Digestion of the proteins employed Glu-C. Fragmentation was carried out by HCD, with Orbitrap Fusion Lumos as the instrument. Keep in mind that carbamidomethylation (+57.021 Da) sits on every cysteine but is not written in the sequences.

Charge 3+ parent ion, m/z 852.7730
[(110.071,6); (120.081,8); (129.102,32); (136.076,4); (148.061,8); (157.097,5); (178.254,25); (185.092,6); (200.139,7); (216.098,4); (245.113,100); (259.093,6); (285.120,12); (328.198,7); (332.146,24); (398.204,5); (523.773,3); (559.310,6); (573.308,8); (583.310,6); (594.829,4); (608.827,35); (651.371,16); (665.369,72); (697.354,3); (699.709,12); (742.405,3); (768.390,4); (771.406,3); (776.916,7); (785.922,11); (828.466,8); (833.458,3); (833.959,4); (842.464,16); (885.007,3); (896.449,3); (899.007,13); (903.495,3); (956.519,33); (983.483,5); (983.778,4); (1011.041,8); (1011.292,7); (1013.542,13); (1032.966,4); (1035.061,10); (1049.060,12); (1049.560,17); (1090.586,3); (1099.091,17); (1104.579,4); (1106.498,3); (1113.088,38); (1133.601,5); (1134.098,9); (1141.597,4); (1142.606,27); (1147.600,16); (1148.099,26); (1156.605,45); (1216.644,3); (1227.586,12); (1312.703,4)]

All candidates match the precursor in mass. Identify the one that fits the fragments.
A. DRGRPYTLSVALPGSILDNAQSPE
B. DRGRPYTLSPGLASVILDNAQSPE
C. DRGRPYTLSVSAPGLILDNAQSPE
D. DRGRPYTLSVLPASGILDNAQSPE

A: DRGRPYTLSVALPGSILDNAQSPE. In terms of matched b and y ions, the counts are 18 for A, 12 for B, 13 for C and 13 for D.

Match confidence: 99%
Annotation: 148.06 -> y1, 245.11 -> y2, 332.15 -> y3, 1227.59 -> y12, 523.77 -> b9++, 573.31 -> b10++, 1216.64 -> b11, 608.83 -> b11++, 665.37 -> b12++, 742.41 -> b14++, 785.92 -> b15++, 842.46 -> b16++, 899.01 -> b17++, 956.52 -> b18++, 1013.54 -> b19++, 1049.06 -> b20++, 1113.09 -> b21++, 1156.61 -> b22++, 1134.10 -> y22-H2O++, 1312.70 -> b12-NH3, 776.92 -> b15-H2O++, 833.46 -> b16-H2O++, 1104.58 -> b21-NH3++, 1147.60 -> b22-H2O++, 1148.10 -> b22-NH3++, 157.10 -> internal SP-CO, 185.09 -> internal SP, 216.10 -> internal QS, 583.31 -> internal PGSILD, 136.08 -> Y immonium, 833.96 -> b16-H2O++ 13C, 1049.56 -> b20++ 13C